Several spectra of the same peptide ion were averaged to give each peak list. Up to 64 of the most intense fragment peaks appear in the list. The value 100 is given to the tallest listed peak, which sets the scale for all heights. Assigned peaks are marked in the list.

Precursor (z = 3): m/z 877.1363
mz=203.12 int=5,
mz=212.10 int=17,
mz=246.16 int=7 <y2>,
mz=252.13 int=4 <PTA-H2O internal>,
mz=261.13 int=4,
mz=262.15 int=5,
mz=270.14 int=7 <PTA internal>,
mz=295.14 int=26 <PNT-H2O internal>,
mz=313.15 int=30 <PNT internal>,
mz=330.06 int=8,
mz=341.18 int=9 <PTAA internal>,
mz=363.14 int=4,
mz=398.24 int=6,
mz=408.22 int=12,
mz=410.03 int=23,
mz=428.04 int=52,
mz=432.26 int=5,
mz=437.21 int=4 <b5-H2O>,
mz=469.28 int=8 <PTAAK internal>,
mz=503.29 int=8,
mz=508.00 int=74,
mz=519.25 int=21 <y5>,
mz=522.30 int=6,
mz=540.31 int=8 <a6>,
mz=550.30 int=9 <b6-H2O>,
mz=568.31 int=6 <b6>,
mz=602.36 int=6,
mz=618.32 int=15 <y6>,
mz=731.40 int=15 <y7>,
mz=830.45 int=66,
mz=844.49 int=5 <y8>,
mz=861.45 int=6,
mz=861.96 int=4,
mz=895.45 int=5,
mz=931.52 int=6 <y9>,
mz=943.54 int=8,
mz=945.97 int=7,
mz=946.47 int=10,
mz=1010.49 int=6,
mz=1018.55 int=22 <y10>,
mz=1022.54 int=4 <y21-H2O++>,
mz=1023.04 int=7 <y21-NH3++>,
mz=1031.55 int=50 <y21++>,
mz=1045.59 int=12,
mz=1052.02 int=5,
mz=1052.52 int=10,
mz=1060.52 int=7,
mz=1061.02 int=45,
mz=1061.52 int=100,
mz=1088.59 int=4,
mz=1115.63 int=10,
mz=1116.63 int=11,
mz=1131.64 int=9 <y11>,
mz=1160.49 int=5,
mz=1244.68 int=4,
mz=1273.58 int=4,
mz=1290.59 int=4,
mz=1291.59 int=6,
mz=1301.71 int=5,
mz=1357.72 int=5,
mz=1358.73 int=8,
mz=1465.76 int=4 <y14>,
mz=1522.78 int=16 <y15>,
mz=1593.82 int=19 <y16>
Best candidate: AAPNTIPTAAKAGGNYLSSLLVGSEAR (confident)
Elemental formula: C114H189N33O38 | Calculated mass: 2628.3871 Da | Intensity explained: 34% | Backbone bonds with an ion: 12 of 26 | Taxon: Escherichia coli | Residues the ladder does not order: A1-I6, P7-K11, G14-Y16, G23-E25, A26-R27

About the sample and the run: Derived from Escherichia coli. Peptide fragmentation: HCD.